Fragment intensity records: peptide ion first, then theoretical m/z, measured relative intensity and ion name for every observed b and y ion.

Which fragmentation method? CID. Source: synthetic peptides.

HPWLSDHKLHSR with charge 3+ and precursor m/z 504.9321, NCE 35
mz=175.119 int=29 = y1; mz=200.109 int=2 = y3++; mz=211.103 int=1 = b3++; mz=235.119 int=18 = b2; mz=262.151 int=5 = y2; mz=311.161 int=2 = b5++;
mz=320.698 int=6 = y5++; mz=368.674 int=1 = b6++; mz=389.228 int=100 = y6++; mz=399.210 int=11 = y3; mz=421.198 int=6 = b3; mz=437.204 int=11 = b7++;
mz=446.741 int=5 = y7++; mz=490.257 int=24 = y8++; mz=501.251 int=1 = b8++; mz=512.294 int=22 = y4; mz=534.282 int=5 = b4; mz=557.793 int=3 = b9++;
mz=621.314 int=3 = b5; mz=626.323 int=14 = b10++; mz=639.839 int=36 = y10++; mz=640.389 int=27 = y5; mz=669.839 int=24 = b11++; mz=688.365 int=42 = y11++;
mz=736.341 int=19 = b6; mz=777.448 int=1 = y6; mz=873.400 int=1 = b7; mz=892.475 int=1 = y7

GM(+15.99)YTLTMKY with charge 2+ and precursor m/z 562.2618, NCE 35
mz=182.081 int=33 = y1; mz=205.064 int=23 = b2; mz=310.176 int=44 = y2; mz=328.178 int=1 = y5++; mz=368.127 int=22 = b3; mz=441.217 int=30 = y3;
mz=460.233 int=1 = y7++; mz=469.175 int=20 = b4; mz=471.725 int=43 = b8++; mz=533.751 int=17 = y8++; mz=542.264 int=56 = y4; mz=582.259 int=29 = b5;
mz=655.348 int=24 = y5; mz=683.307 int=19 = b6; mz=756.396 int=46 = y6; mz=814.347 int=68 = b7; mz=919.459 int=100 = y7; mz=942.442 int=70 = b8;
mz=1066.495 int=1 = y8

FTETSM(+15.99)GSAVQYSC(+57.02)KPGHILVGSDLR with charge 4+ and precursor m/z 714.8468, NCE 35
mz=249.123 int=9 = b2; mz=274.145 int=1 = y5++; mz=288.203 int=46 = y2; mz=356.205 int=1 = y10+++; mz=378.166 int=3 = b3; mz=380.222 int=1 = y7++;
mz=388.556 int=1 = y11+++; mz=403.230 int=1 = y3; mz=431.254 int=2 = y12+++; mz=436.764 int=3 = y8++; mz=479.214 int=7 = b4; mz=484.598 int=7 = y13+++;
mz=490.262 int=4 = y4; mz=505.293 int=2 = y9++; mz=513.608 int=7 = y14+++; mz=547.283 int=19 = y5; mz=566.246 int=3 = b5; mz=582.330 int=8 = y11++;
mz=610.649 int=4 = y16+++; mz=646.352 int=26 = y6; mz=646.378 int=26 = y12++; mz=662.289 int=17 = b18+++; mz=667.351 int=12 = y18+++; mz=696.362 int=17 = y19+++;
mz=699.984 int=20 = b19+++; mz=726.393 int=7 = y13++; mz=737.678 int=4 = b20+++; mz=759.436 int=27 = y7; mz=769.909 int=22 = y14++; mz=770.701 int=23 = b21+++;
mz=789.708 int=6 = b22+++; mz=818.719 int=4 = b23+++; mz=827.074 int=74 = y23+++; mz=847.363 int=3 = b15++; mz=851.441 int=67 = y15++; mz=857.335 int=100 = b8;
mz=872.520 int=9 = y8; mz=894.756 int=4 = b25+++; mz=895.890 int=6 = b16++; mz=915.470 int=19 = y16++; mz=924.401 int=1 = b17++; mz=928.372 int=6 = b9;
mz=992.930 int=5 = b18++; mz=1000.523 int=2 = y18++; mz=1009.579 int=4 = y9; mz=1027.440 int=3 = b10; mz=1044.039 int=1 = y19++; mz=1049.472 int=2 = b19++;
mz=1066.600 int=1 = y10; mz=1072.549 int=2 = y20++; mz=1106.014 int=1 = b20++; mz=1155.499 int=2 = b11; mz=1155.548 int=2 = b21++; mz=1163.653 int=2 = y11;
mz=1227.575 int=1 = b23++; mz=1285.089 int=1 = b24++; mz=1291.748 int=1 = y12; mz=1304.628 int=2 = y24++; mz=1318.562 int=1 = b12; mz=1565.625 int=1 = b14;
mz=1701.874 int=1 = y15

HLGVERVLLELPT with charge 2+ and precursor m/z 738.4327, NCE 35
mz=217.118 int=8 = y2; mz=251.150 int=6 = b2; mz=308.172 int=1 = b3; mz=330.202 int=6 = y3; mz=346.696 int=1 = b6++; mz=396.230 int=1 = b7++;
mz=407.240 int=2 = b4; mz=452.772 int=2 = b8++; mz=459.245 int=1 = y4; mz=509.314 int=3 = b9++; mz=535.316 int=1 = y9++; mz=536.283 int=1 = b5;
mz=572.329 int=3 = y5; mz=573.835 int=31 = b10++; mz=584.850 int=1 = y10++; mz=613.361 int=1 = y11++; mz=630.377 int=100 = b11++; mz=669.903 int=3 = y12++;
mz=678.904 int=21 = b12++; mz=685.413 int=1 = y6; mz=692.384 int=1 = b6; mz=784.482 int=1 = y7; mz=791.452 int=3 = b7; mz=904.536 int=11 = b8;
mz=940.583 int=2 = y8; mz=1017.620 int=12 = b9; mz=1069.625 int=3 = y9; mz=1146.663 int=18 = b10; mz=1168.694 int=1 = y10; mz=1225.715 int=14 = y11;
mz=1259.747 int=41 = b11; mz=1338.799 int=2 = y12; mz=1356.800 int=1 = b12

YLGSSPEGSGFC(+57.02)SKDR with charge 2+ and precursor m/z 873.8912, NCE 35
mz=277.155 int=3 = b2; mz=290.146 int=2 = y2; mz=334.176 int=2 = b3; mz=418.241 int=2 = y3; mz=421.208 int=1 = b4; mz=505.273 int=5 = y4;
mz=507.227 int=3 = y9++; mz=508.240 int=3 = b5; mz=571.748 int=2 = y10++; mz=605.293 int=1 = b6; mz=620.275 int=30 = y11++; mz=663.791 int=19 = y12++;
mz=665.304 int=11 = y5; mz=707.307 int=11 = y13++; mz=729.322 int=1 = b14++; mz=734.336 int=5 = b7; mz=735.818 int=69 = y14++; mz=791.357 int=1 = b8;
mz=792.360 int=16 = y15++; mz=812.372 int=5 = y6; mz=869.393 int=2 = y7; mz=878.389 int=1 = b9; mz=935.411 int=1 = b10; mz=956.425 int=9 = y8;
mz=1013.447 int=39 = y9; mz=1082.479 int=1 = b11; mz=1142.490 int=6 = y10; mz=1239.542 int=100 = y11; mz=1242.510 int=2 = b12; mz=1326.574 int=13 = y12;
mz=1329.542 int=1 = b13; mz=1413.606 int=2 = y13; mz=1457.637 int=2 = b14; mz=1470.628 int=13 = y14; mz=1572.663 int=11 = b15; mz=1583.712 int=1 = y15

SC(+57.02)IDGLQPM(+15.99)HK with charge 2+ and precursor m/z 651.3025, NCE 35
mz=248.070 int=17 = b2; mz=284.172 int=5 = y2; mz=328.663 int=1 = y5++; mz=361.154 int=5 = b3; mz=385.205 int=2 = y6++; mz=413.716 int=1 = y7++;
mz=431.207 int=3 = y3; mz=471.229 int=2 = y8++; mz=476.181 int=17 = b4; mz=528.260 int=100 = y4; mz=533.202 int=4 = b5; mz=578.250 int=3 = b10++;
mz=607.786 int=7 = y10++; mz=646.286 int=1 = b6; mz=656.318 int=1 = y5; mz=769.403 int=7 = y6; mz=774.345 int=21 = b7; mz=826.424 int=52 = y7;
mz=871.398 int=1 = b8; mz=941.451 int=38 = y8; mz=1018.433 int=2 = b9; mz=1054.535 int=22 = y9; mz=1155.492 int=6 = b10

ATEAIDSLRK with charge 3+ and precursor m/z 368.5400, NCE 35
mz=147.113 int=1 = y1; mz=173.092 int=10 = b2; mz=208.653 int=1 = y3++; mz=252.169 int=9 = y4++; mz=302.135 int=1 = b3; mz=303.214 int=1 = y2;
mz=309.682 int=1 = y5++; mz=373.172 int=1 = b4; mz=401.743 int=8 = y7++; mz=416.298 int=1 = y3; mz=466.264 int=100 = y8++; mz=479.254 int=1 = b9++;
mz=486.256 int=1 = b5; mz=503.330 int=1 = y4; mz=516.788 int=11 = y9++; mz=601.283 int=1 = b6; mz=618.357 int=1 = y5; mz=731.441 int=1 = y6